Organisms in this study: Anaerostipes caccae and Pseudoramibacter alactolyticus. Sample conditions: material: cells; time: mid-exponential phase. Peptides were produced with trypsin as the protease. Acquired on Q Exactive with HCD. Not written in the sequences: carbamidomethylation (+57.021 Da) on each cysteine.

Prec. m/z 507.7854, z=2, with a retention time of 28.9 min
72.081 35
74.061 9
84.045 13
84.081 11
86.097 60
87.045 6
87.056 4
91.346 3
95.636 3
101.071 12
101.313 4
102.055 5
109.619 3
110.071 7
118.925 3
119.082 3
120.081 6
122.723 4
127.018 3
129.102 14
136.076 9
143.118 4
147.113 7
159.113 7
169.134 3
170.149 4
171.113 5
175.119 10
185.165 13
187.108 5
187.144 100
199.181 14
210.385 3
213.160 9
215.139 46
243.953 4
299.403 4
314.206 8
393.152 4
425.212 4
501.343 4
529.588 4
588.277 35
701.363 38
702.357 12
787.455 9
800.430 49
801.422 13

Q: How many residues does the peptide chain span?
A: The peptide has 8 residues.

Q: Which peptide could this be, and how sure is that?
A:
1. TLVIYYSR (confident, 98%)

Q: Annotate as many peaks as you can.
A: 72.081 [Imm-V]; 74.061 [a1]; 86.097 [Imm-L/I]; 136.076 [Imm-Y]; 175.119 [y1]; 185.165 [internal LV-CO]; 187.144 [a2]; 213.160 [internal LV]; 215.139 [b2]; 314.206 [b3]; 425.212 [y3]; 588.277 [y4]; 701.363 [y5]; 800.430 [y6]

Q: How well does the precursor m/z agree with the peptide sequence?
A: The calculated m/z equals 507.7846; accordingly, the error equals +1.6 ppm.

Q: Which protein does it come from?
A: Flavodoxin-like domain-containing protein (HMP0721_1388, E6MHA3, Pseudoramibacter alactolyticus), residues 6 to 13.

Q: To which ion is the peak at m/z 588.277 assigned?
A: The identity of the m/z 588.277 peak is y4: the last 4 residues (YYSR), charge 1+.

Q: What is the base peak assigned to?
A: m/z 187.144 is assigned as a2, that is, the first 2 residues (TL), charge 1+, minus CO.